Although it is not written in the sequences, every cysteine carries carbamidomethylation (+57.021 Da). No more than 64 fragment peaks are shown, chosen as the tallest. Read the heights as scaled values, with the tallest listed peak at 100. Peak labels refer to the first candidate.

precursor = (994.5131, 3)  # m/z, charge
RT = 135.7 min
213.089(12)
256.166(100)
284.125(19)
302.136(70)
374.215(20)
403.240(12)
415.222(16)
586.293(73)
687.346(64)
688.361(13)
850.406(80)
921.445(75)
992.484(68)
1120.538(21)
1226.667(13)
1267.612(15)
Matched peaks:
* 374.215 = y3 +QAR
* 586.293 = y5 +PD
* 687.346 = y6 +T
* 850.406 = y7 +Y
* 921.445 = y8 +A
* 992.484 = y9 +A
* 1120.538 = y10 +Q
* 1267.612 = y11 +F
* 256.166 = b3 +GVV
* 403.240 = b4 +F
* 213.089 = internal PD
Candidates:
1. GVVFPMPVNLGTINQFFQAAYTPDQAR: fairly high, 90%
Molecular formula: C137H205N35O38S
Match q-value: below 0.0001
Neutral mass: 2980.517 Da

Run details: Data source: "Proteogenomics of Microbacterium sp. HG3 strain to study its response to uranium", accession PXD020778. Sample from Microbacterium sp. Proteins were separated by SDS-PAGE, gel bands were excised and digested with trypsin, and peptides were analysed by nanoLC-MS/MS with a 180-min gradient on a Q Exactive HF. Protein digestion was performed with trypsin. The spectra were recorded on Q Exactive HF.